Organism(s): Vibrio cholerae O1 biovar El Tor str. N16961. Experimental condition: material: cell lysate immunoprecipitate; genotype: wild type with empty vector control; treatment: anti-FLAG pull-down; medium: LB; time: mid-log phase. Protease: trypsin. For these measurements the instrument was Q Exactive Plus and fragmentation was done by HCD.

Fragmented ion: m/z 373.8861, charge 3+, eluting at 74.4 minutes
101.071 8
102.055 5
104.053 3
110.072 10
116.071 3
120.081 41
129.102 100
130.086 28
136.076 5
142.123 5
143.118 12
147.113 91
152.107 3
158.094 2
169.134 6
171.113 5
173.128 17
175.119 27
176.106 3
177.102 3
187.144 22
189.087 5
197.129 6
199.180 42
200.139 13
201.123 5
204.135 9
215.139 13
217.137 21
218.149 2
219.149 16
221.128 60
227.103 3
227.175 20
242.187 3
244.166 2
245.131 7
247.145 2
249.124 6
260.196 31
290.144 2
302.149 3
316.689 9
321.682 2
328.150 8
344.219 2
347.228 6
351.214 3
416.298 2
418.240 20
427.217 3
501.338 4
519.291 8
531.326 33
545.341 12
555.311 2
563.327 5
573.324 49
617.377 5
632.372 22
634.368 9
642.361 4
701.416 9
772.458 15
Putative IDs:
- TFVAKPETVK (99%)
Modifications: none
Molecular formula: C52H86N12O15
Precursor mass error: +2.6 ppm
Bond coverage: 6 of 9
Protein's organism: Vibrio cholerae
Measured neutral mass: 1118.636 Da
Order taken from the database: T1-F2, P6-E7, T8-V9
Peaks accounted for: 102.055 (Imm-E), 120.081 (Imm-F), 129.102 (y(1)-H2O), 130.086 (y(1)-NH3), 147.113 (y(1)), 221.128 (a(2)), 249.124 (b(2)), 328.150 (int. PET), 347.228 (y(3)), 351.214 (y(6)^2), 427.217 (int. PETV), 555.311 (y(5)-H2O), 573.324 (y(5)), 701.416 (y(6)), 772.458 (y(7))